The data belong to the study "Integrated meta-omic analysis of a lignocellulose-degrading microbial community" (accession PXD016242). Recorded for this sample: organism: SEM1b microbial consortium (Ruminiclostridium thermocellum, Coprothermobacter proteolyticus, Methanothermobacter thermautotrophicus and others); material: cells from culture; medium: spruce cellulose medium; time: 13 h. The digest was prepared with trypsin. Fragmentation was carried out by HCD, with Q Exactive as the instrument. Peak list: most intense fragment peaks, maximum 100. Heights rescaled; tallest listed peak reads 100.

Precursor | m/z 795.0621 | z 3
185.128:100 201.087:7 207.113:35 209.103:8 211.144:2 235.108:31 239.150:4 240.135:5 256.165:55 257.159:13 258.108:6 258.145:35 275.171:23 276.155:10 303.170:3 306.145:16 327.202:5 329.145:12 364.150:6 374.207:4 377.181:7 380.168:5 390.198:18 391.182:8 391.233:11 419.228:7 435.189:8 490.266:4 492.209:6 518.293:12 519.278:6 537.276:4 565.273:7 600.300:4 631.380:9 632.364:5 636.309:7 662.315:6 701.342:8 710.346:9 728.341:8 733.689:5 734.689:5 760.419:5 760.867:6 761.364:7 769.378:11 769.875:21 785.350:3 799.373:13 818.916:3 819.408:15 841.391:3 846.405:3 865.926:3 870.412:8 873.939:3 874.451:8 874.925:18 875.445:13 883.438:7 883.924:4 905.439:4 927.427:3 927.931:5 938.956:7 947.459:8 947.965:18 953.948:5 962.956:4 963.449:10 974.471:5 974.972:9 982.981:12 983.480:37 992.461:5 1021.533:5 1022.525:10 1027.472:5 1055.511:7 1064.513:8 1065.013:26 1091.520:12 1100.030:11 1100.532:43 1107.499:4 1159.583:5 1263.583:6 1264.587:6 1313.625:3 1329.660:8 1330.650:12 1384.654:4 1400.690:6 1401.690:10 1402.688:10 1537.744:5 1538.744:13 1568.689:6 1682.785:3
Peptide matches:
1. AIAYAEQVHAGNHFNELKDQK	confident, 99%
PTMs: none
Chemical formula: C105H159N31O33
Calculated mass: 2382.1717 Da
Share of listed intensity explained: 57%
Bonds covered: 14 of 20
Source protein: Rubrerythrin (Cthe_1771, A3DGB3)
Observed mass: 2382.164 Da
Residues the ladder does not order: A1-I2, E6-Q7, G11-H13, F14-N15, Q20-K21
Ions assigned:
185.128 → b2
201.087 → internal AE
207.113 → internal AY-CO
209.103 → internal HA
235.108 → internal AY
256.165 → b3
257.159 → y2-H2O
258.108 → internal EQ
258.145 → y2-NH3
275.171 → y2
306.145 → internal AYA
329.145 → internal AEQ
364.150 → internal YAE
380.168 → internal HAGN
390.198 → y3
391.233 → a4
419.228 → b4
435.189 → internal AYAE
490.266 → b5
492.209 → internal YAEQ
518.293 → y4
631.380 → y5
733.689 → y19³⁺
760.419 → y6
760.867 → y13-NH3²⁺
761.364 → y13-NH3²⁺ isotope
769.378 → y13²⁺
818.916 → y14²⁺
873.939 → y15-H2O²⁺
938.956 → y16-NH3²⁺
947.459 → y16²⁺
947.965 → y16²⁺ isotope
974.471 → y17-NH3²⁺
974.972 → y17-NH3²⁺ isotope
982.981 → y17²⁺
1021.533 → y8
1055.511 → y18-H2O²⁺
1064.513 → y18²⁺
1091.520 → y19-NH3²⁺
1100.030 → y19²⁺
1329.660 → y11
1400.690 → y12
1401.690 → y12 isotope
1402.688 → y12 2nd isotope
1537.744 → y13